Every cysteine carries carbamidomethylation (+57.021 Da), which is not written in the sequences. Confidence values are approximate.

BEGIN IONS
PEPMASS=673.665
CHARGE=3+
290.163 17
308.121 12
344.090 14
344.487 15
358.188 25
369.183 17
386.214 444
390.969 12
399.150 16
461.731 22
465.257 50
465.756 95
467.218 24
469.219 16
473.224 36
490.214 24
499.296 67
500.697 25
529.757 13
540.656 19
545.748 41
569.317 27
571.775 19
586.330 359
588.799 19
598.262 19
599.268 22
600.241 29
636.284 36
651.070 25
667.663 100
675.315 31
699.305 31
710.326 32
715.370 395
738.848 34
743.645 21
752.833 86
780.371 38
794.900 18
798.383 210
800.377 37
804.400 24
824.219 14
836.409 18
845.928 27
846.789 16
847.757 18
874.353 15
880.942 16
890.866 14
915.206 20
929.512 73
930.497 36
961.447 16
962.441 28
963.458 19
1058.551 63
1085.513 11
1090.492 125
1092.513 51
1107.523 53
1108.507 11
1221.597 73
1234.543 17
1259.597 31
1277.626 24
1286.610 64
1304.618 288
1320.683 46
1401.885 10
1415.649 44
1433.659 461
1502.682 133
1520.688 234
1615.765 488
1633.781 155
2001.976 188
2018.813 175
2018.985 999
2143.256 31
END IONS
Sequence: TVEHMTVYEK[+86.0368]ESIPNR
Probability: 0.90
Elemental formula: C87H139N23O30S
Calculated mass: 2017.9779 Da
Matched intensity: 77%
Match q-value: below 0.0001
Protein match: Glycerophosphocholine cholinephosphodiesterase ENPP6 (Enpp6, Q8BGN3)
Species: Mus musculus
Annotation: 2018.985: precursor | 1615.765: b13-H2O | 1433.659: b11 | 386.214: y3 | 715.370: y6 | 586.330: y5 | 1304.618: b10 | 1520.688: b12 | 798.383: b7 | 1633.781: b13 | 1502.682: b12-H2O | 1090.492: b9 | 667.663: precursor-H2O³⁺ | 929.512: y7 | 1221.597: y9 | 499.296: y4 | 1286.610: b10-H2O | 1058.551: y8 | 465.257: y7²⁺ | 1320.683: y10 | 1415.649: b11-H2O | 545.748: b9²⁺ | 780.371: b7-H2O | 636.284: internal YEK[+86.0368]E | 473.224: internal EK[+86.0368]E | 699.305: b6 | 358.188: y6²⁺ | 467.218: b4 | 598.262: b5 | 836.409: y13-H2O²⁺ | 369.183: y3-NH3 | 961.447: b8 | 469.219: internal HMTV

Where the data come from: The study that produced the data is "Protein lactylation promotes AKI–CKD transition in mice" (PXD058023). The sample originates from Mus musculus. Sample details: material: kidney. Proteins were subjected to digestion with trypsin. Data acquired on timsTOF Pro. Where isotope peaks gave a fragment's charge, it was converted to its singly charged m/z.